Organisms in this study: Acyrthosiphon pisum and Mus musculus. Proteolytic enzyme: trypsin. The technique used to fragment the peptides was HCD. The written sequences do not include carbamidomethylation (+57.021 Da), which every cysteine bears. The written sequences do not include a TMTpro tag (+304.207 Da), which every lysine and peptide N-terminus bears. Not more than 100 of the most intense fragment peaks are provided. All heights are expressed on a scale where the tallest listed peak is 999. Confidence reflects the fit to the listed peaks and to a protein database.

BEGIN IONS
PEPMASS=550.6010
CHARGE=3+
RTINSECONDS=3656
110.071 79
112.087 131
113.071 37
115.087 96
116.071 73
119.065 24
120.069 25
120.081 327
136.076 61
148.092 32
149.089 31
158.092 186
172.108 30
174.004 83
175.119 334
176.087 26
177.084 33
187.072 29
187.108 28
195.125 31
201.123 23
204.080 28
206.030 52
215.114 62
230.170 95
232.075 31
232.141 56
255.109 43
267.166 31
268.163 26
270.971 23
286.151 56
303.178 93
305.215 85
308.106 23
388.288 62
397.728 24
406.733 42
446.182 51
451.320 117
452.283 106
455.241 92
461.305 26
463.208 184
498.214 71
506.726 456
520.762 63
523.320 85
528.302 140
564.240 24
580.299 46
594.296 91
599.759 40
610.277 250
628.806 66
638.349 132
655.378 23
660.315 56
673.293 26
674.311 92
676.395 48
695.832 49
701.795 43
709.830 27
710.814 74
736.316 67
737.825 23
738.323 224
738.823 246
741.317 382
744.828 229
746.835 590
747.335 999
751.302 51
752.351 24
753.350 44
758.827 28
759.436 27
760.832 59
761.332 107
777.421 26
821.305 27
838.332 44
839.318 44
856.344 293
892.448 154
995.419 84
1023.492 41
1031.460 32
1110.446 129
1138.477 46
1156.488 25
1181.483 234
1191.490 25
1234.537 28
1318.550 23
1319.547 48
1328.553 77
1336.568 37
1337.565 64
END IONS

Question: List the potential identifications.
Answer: FADRDMFCAGR
Chance of being right: 0.99

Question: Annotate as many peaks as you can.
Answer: 112.087 immonium R-NH3; 120.081 immonium F; 158.092 y1-NH3+; 175.119 y1+; 187.072 internal-AD; 204.080 internal-CA-CO; 215.114 y2-NH3+; 232.075 internal-CA; 232.141 y2+; 286.151 y3-NH3+; 303.178 y3+; 305.215 whole tag; 308.106 internal-FC; 397.728 b4++; 446.182 y4-NH3+; 452.283 b1+; 455.241 b5++; 463.208 y4+; 498.214 y8-NH3++; 506.726 y8++; 520.762 b6++; 523.320 b2+; 564.240 y9++; 594.296 b7++; 599.759 y10++; 610.277 y5+; 638.349 b3+; 674.311 b8++; 709.830 b9++; 741.317 y6+; 777.421 b4-NH3+; 838.332 y7-H2O+; 839.318 y7-NH3+; 856.344 y7+; 892.448 b5-NH3+; 995.419 y8-NH3+; 1023.492 b6-NH3+; 1110.446 y9-NH3+; 1181.483 y10-NH3+

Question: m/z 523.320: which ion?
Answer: It is b2+ at m/z 523.320: the first 2 residues (FA), charge 1+.

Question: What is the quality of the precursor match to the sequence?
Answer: The theoretical m/z is 550.5998, which gives an error of +2.2 ppm.